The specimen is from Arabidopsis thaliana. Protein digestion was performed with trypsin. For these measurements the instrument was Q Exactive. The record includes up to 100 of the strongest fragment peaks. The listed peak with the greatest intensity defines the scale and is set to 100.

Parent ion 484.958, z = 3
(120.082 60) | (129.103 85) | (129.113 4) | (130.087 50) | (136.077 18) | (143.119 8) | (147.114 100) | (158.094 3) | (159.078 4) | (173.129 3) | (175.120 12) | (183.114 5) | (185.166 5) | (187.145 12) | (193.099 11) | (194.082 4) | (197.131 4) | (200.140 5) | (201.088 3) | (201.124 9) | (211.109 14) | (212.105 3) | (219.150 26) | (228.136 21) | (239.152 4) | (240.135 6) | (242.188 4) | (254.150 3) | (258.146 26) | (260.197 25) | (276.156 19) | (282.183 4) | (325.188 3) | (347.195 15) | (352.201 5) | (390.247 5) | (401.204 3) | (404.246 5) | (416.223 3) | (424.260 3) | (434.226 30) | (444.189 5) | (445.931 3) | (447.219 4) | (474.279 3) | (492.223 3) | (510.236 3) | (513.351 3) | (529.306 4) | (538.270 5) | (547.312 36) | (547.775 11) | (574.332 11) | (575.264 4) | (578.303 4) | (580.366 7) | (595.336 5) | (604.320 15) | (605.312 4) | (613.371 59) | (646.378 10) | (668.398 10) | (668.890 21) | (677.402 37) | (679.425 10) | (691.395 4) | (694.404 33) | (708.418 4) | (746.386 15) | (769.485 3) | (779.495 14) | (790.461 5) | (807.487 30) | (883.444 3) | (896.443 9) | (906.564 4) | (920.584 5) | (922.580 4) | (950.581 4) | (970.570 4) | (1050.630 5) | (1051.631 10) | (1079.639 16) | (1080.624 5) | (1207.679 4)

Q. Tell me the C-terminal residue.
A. Residue: lysine (K).

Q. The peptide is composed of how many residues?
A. Its length is 13 residues.

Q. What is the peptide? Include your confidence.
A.
#1 VQVRPNIVLSAEK [confident]

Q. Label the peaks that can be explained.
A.
y1-H2O	129.10
Imm-R	129.11
y1-NH3	130.09
y1	147.11
int(SA)	159.08
int(LS-CO)	173.13
int(LS-H2O)	183.11
a2	200.14
int(AE)	201.09
int(LS)	201.12
b2-NH3	211.11
int(PN)	212.11
b2	228.14
y2-H2O	258.15
y2	276.16
int(PNI)	325.19
y3	347.20
int(LSAE)	401.20
b7++	404.25
y4-H2O	416.22
int(PNIV)	424.26
y4	434.23
y5-H2O	529.31
y5	547.31
b5	580.37
y11++	613.37
y6	646.38
y12-H2O++	668.40
y12-NH3++	668.89
y12++	677.40
b6	694.40
a7	779.50
b7-NH3	790.46
b7	807.49
b8	906.56
y9	970.57

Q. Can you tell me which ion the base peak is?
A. The annotation at m/z 147.114 is y1, which stands for the last residue (K), charge 1+.